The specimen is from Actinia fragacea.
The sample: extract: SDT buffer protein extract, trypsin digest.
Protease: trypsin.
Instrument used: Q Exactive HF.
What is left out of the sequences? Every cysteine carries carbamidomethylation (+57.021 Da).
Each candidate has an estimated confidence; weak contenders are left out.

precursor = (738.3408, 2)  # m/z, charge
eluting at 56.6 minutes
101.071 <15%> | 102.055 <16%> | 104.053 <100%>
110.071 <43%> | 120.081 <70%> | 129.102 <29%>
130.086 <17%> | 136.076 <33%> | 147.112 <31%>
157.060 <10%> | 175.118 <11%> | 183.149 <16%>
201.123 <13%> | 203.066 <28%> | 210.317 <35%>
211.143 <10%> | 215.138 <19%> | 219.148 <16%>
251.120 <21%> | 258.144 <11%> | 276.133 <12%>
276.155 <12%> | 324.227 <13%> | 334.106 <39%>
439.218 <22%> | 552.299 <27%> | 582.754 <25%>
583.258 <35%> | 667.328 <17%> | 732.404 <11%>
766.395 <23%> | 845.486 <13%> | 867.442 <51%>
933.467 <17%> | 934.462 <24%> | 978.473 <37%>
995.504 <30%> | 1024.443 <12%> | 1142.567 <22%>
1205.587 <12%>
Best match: SDMFQTVDLYEK
Assignment confidence: 0.99
Calculated mass: 1474.6650 Da; Error: +1.4 ppm; Cleavages seen: 10 of 11; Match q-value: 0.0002; From protein: Transgelin (LOC116290234, A0A6P8HBT5); Measured neutral mass: 1474.667 Da
Ion assignments: 101.071 Imm-Q, 102.055 Imm-E, 104.053 Imm-M, 120.081 Imm-F, 129.102 y1-H2O, 130.086 y1-NH3, 136.076 Imm-Y, 147.112 y1, 201.123 int TV, 203.066 b2, 258.144 y2-H2O, 276.133 int FQ, 276.155 y2, 334.106 b3, 439.218 y3, 552.299 y4, 667.328 y5, 766.395 y6, 867.442 y7, 978.473 y8-NH3, 995.504 y8, 1142.567 y9